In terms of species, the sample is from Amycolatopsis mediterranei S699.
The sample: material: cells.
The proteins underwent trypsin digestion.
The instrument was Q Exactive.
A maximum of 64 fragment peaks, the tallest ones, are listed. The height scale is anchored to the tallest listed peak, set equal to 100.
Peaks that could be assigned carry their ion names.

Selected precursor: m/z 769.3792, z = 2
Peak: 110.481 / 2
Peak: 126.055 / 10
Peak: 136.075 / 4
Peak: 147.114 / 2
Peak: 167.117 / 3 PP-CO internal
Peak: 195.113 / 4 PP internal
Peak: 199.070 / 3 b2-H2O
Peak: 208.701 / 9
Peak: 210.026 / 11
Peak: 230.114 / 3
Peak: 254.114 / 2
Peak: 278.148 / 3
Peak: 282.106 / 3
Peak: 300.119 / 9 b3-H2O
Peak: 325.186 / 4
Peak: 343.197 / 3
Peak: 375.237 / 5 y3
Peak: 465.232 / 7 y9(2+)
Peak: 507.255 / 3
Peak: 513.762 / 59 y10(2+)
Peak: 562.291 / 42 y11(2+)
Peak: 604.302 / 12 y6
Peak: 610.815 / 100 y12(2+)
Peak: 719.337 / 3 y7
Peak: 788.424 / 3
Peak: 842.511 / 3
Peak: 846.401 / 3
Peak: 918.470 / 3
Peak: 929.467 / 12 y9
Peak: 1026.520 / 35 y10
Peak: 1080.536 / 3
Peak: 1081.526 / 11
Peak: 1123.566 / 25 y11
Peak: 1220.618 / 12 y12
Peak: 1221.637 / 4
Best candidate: DTTPPPPIDGGDISR, 0.99
Formula: C65H104N18O25; Explained intensity: 79%; Bonds covered: 7 of 14; Precursor neutral mass: 1536.744 Da; Order taken from the database: D1-T3, P7-I8, G10-D12, I13-R15